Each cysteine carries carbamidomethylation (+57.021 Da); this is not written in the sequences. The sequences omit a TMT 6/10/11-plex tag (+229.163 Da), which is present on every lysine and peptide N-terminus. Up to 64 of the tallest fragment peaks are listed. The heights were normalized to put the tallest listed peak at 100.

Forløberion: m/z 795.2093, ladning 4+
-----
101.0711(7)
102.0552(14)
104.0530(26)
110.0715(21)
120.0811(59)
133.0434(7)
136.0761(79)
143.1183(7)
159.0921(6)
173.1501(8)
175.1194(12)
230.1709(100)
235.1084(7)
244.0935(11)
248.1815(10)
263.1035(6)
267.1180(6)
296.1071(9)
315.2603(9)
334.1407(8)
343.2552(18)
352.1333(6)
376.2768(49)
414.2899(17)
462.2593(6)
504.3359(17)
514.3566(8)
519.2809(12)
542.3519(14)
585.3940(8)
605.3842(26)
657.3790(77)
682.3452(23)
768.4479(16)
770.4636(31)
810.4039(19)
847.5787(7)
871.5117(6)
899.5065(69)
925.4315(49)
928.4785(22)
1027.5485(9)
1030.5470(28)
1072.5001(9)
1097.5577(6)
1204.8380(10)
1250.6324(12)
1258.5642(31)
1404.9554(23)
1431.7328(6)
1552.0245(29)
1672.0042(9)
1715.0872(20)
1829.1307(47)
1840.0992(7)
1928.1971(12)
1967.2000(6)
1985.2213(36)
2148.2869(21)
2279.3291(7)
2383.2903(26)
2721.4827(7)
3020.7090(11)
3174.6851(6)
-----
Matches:
1. IAQDLEMYGVNYFSIKNKK (near certain, 99%)
Modifications: only the fixed ones | Elemental formula: C135[13C]16H241N29[15N]4O38S | Theoretical neutral mass: 3176.8079 Da | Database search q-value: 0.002 | Protein's organism: Homo sapiens | Measured neutral mass: 3176.808 Da | Residues whose order the peaks leave open: S14-I15, N17-K18
Assignments: imm(Q) = 101.0711, imm(E) = 102.0552, imm(M) = 104.0530, imm(F) = 120.0811, imm(Y) = 136.0761, intact tag = 230.1709, int. FS = 235.1084, int. QD = 244.0935, a1 = 315.2603, b1 = 343.2552, int. MYG = 352.1333, y1 = 376.2768, b2 = 414.2899, a3 = 514.3566, b3 = 542.3519, int. IKN = 585.3940, b4 = 657.3790, b5 = 770.4636, y3 = 847.5787, a6 = 871.5117, b6 = 899.5065, b7 = 1030.5470, y4 = 1204.8380, b9 = 1250.6324, y6 = 1404.9554, y7 = 1552.0245, y8 = 1715.0872, y9 = 1829.1307, y10 = 1928.1971, y11-H2O = 1967.2000, y11 = 1985.2213, y12 = 2148.2869, y13 = 2279.3291

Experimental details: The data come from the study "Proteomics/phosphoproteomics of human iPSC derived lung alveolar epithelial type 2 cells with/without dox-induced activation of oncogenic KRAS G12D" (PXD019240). Species sampled: Homo sapiens. Sample details: strain: iPSC line with NKX2-1 GFP and SFTPC tdTomato reporters; material: iPSC-derived alveolar epithelial type 2 cells; genotype: doxycycline-inducible KRAS G12D in AAVS1; extract: whole proteome; tmt mix: doxycycline vs vehicle. Cleavage enzyme: trypsin. MS/MS acquired on Q Exactive HF-X. The software merged each recognised isotope cluster into one peak at charge 1.